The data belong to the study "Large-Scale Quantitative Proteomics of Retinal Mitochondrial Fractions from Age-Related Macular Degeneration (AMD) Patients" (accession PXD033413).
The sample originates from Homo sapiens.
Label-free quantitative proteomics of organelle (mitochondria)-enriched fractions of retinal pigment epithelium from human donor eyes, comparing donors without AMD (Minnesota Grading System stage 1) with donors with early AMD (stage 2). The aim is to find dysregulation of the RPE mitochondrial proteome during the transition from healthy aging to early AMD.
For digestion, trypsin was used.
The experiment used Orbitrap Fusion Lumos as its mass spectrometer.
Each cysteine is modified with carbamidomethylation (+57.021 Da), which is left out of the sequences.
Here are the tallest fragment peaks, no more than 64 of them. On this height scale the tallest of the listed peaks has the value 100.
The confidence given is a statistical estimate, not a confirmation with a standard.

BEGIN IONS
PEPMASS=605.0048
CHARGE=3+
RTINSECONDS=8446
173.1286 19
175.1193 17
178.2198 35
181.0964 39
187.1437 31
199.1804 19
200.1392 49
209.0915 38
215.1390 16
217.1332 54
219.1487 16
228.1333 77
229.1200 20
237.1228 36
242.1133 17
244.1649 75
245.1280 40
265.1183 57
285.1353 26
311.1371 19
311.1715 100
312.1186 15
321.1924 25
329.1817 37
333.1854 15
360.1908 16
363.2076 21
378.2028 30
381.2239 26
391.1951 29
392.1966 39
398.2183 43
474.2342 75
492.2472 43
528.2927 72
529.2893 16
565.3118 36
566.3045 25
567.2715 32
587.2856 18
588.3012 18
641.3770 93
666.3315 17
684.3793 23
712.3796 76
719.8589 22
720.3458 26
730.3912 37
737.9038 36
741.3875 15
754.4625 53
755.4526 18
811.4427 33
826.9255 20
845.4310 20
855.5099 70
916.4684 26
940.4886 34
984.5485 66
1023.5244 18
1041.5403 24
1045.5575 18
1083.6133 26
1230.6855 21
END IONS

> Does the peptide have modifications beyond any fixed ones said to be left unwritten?
No, there is none to report.

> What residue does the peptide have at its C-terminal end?
Lysine, K.

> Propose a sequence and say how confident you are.
QPIPFFVETLIFHPK, probability 99%

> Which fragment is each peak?
y5 = 641.38 | b6-H2O = 712.38 | y2 = 244.16 | y4 = 528.29 | y7 = 855.51 | y8 = 984.55 | y6 = 754.46 | IFH internal = 398.22 | PFF internal = 392.20 | b2-NH3 = 209.09 | b6 = 730.39 | y12^2 = 737.90 | b5-H2O = 565.31 | b8-H2O = 940.49 | b7-H2O = 811.44 | y9 = 1083.61 | y3 = 381.22 | y5^2 = 321.19 | b9-H2O = 1041.54 | y10 = 1230.69

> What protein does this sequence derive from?
VPS10 domain-containing receptor SorCS2 (SORCS2, Q96PQ0), residues 244 to 258.

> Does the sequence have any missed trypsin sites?
Missed cleavages: none.